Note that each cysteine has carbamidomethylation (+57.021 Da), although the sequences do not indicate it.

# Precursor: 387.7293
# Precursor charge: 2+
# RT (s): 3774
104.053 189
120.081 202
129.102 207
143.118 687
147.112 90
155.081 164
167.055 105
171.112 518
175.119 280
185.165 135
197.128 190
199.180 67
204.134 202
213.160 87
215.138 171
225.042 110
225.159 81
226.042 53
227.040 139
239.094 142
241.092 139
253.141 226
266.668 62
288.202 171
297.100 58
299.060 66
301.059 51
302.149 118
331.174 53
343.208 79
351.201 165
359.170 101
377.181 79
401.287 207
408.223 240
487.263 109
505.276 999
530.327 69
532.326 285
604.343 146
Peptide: GLVPGFGK
Estimated confidence: 0.99
Calculated monoisotopic mass: 773.4436 Da
Cleavages seen: 6 of 7
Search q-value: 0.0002
Fragment assignments: 120.08 = imm(F), 129.10 = y1-H2O+, 143.12 = a2+, 147.11 = y1+, 155.08 = int(PG), 171.11 = b2+, 185.17 = int(LV-CO), 197.13 = int(VP), 204.13 = y2+, 213.16 = int(LV), 253.14 = y5++, 302.15 = int(PGF), 351.20 = y3+, 359.17 = int(PGFG), 408.22 = y4+, 505.28 = y5+, 604.34 = y6+

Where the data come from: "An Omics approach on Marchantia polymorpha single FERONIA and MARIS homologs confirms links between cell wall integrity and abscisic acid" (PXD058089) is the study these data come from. Organism(s): Marchantia polymorpha. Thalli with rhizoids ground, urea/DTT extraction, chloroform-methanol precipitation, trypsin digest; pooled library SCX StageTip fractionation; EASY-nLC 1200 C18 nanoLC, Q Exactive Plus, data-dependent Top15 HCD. Enzyme used for proteolysis: trypsin. Acquired on Q Exactive Plus with HCD.